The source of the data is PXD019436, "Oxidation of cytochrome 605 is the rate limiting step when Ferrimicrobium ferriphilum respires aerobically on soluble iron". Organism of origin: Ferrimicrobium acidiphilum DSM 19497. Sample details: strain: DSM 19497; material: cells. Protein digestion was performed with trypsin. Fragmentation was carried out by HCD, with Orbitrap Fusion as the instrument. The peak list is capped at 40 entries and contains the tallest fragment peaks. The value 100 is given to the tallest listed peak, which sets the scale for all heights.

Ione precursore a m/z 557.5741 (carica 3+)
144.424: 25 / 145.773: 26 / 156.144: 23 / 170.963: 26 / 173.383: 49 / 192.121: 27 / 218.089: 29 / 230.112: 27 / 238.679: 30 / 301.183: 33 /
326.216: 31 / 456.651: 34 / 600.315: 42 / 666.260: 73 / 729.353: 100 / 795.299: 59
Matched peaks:
729.35: b6+
666.26: y5+
795.30: y6+
600.32: b5+
Peptide: RTIDNEFESDEC[Carbamidomethyl]R
Assignment confidence: very likely
Modifications: carbamidomethylation on C12 | Calculated mass: 1669.7002 Da | Bond coverage: 4 of 12 | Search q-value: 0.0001 | Observed mass: 1669.700 Da